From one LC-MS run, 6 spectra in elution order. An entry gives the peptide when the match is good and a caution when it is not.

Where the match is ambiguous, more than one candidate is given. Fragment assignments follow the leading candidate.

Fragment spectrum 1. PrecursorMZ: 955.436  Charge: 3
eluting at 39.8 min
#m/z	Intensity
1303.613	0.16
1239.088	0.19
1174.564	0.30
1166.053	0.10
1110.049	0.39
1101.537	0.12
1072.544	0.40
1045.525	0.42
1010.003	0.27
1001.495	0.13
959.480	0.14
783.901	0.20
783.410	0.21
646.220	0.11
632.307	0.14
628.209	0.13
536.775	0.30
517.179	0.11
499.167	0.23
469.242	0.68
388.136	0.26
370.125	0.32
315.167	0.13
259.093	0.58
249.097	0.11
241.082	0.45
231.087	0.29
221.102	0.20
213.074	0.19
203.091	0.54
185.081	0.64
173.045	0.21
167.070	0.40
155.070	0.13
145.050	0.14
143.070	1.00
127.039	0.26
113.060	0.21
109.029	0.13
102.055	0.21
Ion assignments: -
Assignment: unassigned

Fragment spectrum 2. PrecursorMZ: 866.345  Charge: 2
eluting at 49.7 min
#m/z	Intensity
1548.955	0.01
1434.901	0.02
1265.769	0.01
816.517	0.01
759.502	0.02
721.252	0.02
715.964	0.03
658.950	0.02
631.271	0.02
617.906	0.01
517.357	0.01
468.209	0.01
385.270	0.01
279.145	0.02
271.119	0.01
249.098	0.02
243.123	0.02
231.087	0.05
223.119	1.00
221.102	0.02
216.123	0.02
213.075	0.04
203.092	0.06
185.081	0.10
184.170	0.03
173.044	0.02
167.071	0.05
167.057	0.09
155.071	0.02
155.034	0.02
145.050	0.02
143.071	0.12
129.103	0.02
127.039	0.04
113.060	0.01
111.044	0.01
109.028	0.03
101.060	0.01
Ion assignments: -
Assignment: no reliable match

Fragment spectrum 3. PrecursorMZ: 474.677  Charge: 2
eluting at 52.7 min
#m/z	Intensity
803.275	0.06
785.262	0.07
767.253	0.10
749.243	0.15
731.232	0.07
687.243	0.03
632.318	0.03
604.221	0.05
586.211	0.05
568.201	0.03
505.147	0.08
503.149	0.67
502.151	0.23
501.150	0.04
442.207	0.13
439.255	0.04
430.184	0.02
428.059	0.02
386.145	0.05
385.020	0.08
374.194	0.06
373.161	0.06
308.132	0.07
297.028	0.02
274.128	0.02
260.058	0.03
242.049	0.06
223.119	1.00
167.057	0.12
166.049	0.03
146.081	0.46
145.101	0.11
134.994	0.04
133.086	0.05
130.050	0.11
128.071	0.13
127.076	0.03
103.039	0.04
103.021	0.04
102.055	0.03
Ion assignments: -
Assignment: no reliable match

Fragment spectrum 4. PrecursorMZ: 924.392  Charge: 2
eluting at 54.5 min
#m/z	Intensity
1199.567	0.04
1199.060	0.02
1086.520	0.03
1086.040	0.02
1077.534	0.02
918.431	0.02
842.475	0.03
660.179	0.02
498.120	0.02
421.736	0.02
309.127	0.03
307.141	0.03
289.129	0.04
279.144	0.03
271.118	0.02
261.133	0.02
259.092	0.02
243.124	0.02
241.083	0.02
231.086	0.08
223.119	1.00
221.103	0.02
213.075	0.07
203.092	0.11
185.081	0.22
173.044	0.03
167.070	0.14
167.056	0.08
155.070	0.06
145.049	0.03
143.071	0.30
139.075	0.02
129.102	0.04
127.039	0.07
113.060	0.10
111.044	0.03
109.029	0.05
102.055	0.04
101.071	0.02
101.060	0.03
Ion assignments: -
Assignment: unidentified

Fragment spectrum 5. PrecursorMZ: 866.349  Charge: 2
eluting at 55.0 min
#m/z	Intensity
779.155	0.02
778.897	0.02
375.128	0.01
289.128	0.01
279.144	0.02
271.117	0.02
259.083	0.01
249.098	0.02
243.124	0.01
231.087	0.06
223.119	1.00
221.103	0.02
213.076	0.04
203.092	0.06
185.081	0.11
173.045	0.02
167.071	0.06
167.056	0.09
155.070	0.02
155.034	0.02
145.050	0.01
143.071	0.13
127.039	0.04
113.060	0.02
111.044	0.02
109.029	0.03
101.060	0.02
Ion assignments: -
Assignment: unknown

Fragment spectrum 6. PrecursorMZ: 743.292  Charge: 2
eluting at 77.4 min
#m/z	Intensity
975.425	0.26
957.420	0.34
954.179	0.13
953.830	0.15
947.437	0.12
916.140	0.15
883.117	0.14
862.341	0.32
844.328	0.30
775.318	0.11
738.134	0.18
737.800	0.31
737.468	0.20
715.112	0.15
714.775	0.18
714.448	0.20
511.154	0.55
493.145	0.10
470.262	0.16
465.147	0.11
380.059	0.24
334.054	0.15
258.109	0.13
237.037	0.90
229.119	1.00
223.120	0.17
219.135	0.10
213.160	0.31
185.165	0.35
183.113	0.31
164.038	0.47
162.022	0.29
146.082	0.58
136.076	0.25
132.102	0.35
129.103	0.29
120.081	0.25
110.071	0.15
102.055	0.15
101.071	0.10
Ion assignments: -
Assignment: unidentified

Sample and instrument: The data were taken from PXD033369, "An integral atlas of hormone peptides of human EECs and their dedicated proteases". Origin (species): Homo sapiens. The sample: genotype: CPE knockout. Take into account that no protease digestion was applied to these peptides. Which instrument? Orbitrap Exploris 480.